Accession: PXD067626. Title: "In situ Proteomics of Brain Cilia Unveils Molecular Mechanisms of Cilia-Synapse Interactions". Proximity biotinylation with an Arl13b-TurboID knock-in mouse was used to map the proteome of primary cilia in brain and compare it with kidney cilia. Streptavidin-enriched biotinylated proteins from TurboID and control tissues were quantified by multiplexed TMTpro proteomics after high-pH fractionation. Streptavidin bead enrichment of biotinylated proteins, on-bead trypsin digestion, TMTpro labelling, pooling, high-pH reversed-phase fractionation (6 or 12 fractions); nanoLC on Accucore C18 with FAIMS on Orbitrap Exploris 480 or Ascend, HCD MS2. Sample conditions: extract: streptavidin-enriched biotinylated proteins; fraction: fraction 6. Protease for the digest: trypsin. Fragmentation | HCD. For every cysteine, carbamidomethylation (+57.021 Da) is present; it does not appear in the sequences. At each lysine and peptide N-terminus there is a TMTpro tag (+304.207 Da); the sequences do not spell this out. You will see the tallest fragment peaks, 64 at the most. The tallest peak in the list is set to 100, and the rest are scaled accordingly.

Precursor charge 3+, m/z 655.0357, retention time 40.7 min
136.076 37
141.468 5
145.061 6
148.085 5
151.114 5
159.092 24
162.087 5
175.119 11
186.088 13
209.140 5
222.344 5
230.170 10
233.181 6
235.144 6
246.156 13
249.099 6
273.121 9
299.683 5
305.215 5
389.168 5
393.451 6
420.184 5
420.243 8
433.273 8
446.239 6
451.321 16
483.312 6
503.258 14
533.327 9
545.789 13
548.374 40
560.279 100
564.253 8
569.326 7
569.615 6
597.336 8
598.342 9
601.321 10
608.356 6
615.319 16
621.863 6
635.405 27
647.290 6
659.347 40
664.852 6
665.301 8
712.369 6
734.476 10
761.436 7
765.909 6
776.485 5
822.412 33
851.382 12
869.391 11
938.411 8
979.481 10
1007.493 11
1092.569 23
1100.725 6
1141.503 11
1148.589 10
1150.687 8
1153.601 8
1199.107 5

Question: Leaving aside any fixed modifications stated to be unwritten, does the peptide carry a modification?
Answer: The answer is no.

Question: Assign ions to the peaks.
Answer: cleaved tag (305.215) | b1 (433.273) | y1 (451.321) | y2 (548.374) | b8^2+ (615.319) | y3 (635.405) | b9^2+ (664.852) | y4 (734.476) | b6 (979.481) | b7 (1092.569)

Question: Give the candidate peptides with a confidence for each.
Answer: QLGSECLHVSPK 0.99

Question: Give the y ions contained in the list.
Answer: y1, y2, y3 and y4.

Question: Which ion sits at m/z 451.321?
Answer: m/z 451.321 is due to y1, that is, the last residue (K), charge 1+.